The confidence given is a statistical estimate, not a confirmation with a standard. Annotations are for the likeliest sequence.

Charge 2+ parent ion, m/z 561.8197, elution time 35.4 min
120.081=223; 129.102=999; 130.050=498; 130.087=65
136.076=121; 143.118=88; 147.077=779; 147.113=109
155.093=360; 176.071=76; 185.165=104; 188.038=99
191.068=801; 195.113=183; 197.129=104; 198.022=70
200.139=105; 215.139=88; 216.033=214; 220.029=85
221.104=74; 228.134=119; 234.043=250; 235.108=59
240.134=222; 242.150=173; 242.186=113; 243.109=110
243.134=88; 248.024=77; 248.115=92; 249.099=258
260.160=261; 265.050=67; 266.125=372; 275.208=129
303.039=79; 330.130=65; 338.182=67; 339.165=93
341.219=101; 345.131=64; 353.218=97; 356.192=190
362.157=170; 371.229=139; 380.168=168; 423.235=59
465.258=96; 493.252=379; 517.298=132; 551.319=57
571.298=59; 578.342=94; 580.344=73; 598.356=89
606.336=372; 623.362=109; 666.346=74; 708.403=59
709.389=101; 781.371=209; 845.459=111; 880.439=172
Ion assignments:
m/z 147.08: y1
m/z 130.05: y1-NH3
m/z 493.25: b4
m/z 606.34: b5
m/z 266.13: b2
m/z 260.16: y2
m/z 249.10: b2-NH3
m/z 356.19: int QNL
m/z 242.15: y2-H2O
m/z 362.16: b3-H2O
m/z 380.17: b3
m/z 371.23: int LKE
m/z 517.30: y4
m/z 845.46: b7-H2O
m/z 341.22: int NLL
m/z 353.22: int LKE-H2O
m/z 465.26: a4
m/z 578.34: a5
m/z 248.12: b2-H2O
m/z 243.13: y2-NH3
m/z 423.24: b7-H2O 2+
Best candidate: HQNLLKELQ
ID confidence: 0.99
Mods: none
Formula: C49H83N15O15
Calculated mass: 1121.6193 Da
Mass error: +4.9 ppm
Bond coverage: 6 of 8
Termini: one end was not made by the enzyme

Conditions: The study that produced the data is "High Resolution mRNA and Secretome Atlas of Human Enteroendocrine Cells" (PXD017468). The sample under study is from Homo sapiens. Recorded for this sample: material: organoid conditioned medium; treatment: forskolin; dose: 10 µM; time: 24 h secretion after 5 days differentiation; extract: 10 kDa filtrate, endogenous peptides. Protein digestion was performed with trypsin. Spectra from Q Exactive HF, fragmentation method HCD.